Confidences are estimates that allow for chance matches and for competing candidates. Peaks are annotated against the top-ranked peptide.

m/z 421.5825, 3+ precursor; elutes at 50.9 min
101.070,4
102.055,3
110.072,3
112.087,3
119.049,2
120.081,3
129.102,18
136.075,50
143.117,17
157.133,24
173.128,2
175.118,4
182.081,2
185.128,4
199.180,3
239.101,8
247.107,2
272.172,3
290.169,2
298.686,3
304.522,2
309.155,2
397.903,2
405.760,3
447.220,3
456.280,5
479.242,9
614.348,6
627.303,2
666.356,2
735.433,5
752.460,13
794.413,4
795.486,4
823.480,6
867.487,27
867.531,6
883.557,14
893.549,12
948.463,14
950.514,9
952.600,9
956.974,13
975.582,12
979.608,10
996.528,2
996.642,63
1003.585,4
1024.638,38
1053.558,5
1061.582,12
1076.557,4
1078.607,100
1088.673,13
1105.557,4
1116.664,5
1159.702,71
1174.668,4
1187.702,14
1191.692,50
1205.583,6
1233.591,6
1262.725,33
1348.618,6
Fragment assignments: 239.10: y2+ +YG, 666.36: y6+, 794.41: y7+ +Q, 950.51: y8+ +R, 1078.61: y9+ +K, 1191.69: y10+ +L, 397.90: y10+++, 185.13: b2+ +AL, 405.76: b7++, 456.28: b8++ +T, 1024.64: b9+ +L, 1187.70: b10+ +Y, 1061.58: y9-NH3+, 1174.67: y10-NH3+, 893.55: b8-H2O+, 157.13: a2+, 996.64: a9+, 1159.70: a10+, 1262.73: precursor+, 101.07: Imm-Q, 112.09: Imm-R-NH3, 136.08: Imm-Y
Proposed peptide: ALKRQGRTLYG
How sure: 99%
Other candidates: nothing close
Monoisotopic mass: 1261.7255 Da | Precursor mass error: +0.1 ppm | Observed mass: 1261.726 Da | Residues the ladder does not order: G6-R7
Probably mixed in: GLQYRGRGSEEDRAPRPR [z=5] - 175.12: y1+, 272.17: y2+, 752.46: y6+, 867.49: y7+, 996.53: y8+, 1233.59: b11+, 1348.62: b12+

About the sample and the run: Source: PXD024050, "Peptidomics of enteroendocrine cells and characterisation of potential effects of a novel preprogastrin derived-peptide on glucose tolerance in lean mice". The sample under study is from Mus musculus. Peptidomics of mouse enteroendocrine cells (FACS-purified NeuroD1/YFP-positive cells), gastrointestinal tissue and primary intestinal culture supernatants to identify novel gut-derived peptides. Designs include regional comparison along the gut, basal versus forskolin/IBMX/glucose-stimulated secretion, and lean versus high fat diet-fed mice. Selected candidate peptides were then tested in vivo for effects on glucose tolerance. Which protease was used? None; the peptides were measured undigested. The spectra were recorded on Q Exactive.